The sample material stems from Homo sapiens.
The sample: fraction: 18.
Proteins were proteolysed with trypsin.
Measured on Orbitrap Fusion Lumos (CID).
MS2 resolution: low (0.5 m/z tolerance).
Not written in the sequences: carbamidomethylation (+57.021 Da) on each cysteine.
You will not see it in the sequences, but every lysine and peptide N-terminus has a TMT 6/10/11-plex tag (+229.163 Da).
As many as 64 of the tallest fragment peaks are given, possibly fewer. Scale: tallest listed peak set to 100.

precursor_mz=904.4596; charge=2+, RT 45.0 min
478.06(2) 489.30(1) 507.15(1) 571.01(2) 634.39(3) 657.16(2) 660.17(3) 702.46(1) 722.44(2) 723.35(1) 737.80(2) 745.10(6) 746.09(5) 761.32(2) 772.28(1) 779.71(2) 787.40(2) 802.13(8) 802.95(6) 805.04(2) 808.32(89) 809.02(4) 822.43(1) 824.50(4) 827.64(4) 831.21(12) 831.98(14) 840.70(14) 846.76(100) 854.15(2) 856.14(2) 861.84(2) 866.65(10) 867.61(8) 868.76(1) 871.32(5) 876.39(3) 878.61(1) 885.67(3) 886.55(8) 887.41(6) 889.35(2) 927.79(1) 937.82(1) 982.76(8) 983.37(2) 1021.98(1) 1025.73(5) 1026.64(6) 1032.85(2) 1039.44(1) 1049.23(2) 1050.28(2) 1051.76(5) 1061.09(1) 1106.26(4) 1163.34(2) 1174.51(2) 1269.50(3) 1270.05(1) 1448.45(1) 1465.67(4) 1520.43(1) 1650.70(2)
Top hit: LYQNAESNNQELR
Reliability: uncertain, 60%
Neutral mass: 1806.905 Da
Peak assignments: b3 634.39, y12 1465.67